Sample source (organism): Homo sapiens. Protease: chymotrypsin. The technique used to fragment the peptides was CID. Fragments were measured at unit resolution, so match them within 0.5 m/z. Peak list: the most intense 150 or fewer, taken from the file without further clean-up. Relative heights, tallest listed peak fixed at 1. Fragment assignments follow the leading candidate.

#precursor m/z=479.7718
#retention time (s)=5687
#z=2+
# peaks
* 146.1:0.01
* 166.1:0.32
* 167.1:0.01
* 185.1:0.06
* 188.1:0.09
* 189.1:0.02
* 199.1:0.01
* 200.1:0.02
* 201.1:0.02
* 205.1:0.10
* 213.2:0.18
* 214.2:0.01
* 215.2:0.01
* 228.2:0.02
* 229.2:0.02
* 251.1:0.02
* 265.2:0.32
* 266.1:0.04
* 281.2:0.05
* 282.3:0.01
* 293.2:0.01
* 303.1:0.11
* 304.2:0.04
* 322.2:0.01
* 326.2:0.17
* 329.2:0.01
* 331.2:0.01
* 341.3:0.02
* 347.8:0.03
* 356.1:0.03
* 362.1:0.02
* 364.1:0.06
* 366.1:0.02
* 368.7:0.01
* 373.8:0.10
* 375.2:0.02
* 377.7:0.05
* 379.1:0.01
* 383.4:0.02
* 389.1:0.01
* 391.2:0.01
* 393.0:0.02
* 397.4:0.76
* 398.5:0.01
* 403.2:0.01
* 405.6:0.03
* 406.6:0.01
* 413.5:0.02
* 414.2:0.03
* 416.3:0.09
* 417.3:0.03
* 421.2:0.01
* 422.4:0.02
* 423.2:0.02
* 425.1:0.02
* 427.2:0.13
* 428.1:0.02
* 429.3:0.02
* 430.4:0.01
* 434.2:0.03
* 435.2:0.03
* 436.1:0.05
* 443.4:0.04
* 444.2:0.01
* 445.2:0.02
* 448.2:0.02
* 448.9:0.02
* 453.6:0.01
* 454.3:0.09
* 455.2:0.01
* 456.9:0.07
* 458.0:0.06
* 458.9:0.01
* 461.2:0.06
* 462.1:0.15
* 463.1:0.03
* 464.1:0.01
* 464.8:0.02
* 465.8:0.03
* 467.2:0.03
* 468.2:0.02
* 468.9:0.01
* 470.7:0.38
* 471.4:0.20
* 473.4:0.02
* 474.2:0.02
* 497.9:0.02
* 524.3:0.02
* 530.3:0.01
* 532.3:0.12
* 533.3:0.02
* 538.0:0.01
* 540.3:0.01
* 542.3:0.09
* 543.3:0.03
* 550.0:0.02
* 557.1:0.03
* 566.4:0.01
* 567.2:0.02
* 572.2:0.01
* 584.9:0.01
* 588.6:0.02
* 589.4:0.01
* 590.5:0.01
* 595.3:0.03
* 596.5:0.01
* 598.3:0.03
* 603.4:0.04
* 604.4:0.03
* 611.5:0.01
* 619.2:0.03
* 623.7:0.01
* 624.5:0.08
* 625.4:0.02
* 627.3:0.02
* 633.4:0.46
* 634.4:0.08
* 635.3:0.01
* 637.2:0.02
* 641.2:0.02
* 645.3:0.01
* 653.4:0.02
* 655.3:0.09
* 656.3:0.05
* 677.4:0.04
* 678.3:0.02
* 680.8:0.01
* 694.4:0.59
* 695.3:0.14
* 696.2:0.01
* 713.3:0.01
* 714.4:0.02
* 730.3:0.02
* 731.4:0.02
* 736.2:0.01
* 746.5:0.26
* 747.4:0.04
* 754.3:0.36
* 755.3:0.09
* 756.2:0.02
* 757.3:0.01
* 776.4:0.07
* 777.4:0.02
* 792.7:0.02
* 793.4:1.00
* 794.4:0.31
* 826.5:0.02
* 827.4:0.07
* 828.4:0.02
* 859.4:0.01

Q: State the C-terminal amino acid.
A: Phenylalanine, F.

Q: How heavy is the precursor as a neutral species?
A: 957.529 Da. Working: subtract the proton mass 1.00728 from the m/z, then multiply by 2.

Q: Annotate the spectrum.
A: 166.1 [y1 +F], 265.2 [y2 +V], 435.2 [y4 +AV], 532.3 [y5 +P], 603.4 [y6 +A], 731.4 [y7 +Q], 228.2 [b2 +NI], 356.1 [b3 +Q], 427.2 [b4 +A], 595.3 [b6 +PA], 694.4 [b7 +V], 793.4 [b8 +V], 827.4 [y8-17], 677.4 [b7-17], 776.4 [b8-17], 470.7 [p-18^2], 428.1 [b4 M+1], 533.3 [y5 M+1], 596.5 [b6 M+1], 678.3 [b7-17 M+1], 695.3 [b7 M+1], 777.4 [b8-17 M+1], 794.4 [b8 M+1], 828.4 [y8-17 M+1]

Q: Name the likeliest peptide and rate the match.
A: NIQAPAVVF
How sure: 98%

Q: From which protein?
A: Isoform C of Fibulin-1 (FBLN1, P23142-4), residues 596 to 604.

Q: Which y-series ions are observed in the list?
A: y1, y2, y4, y5, y6 and y7.

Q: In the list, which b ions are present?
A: b2, b3, b4, b6, b7 and b8.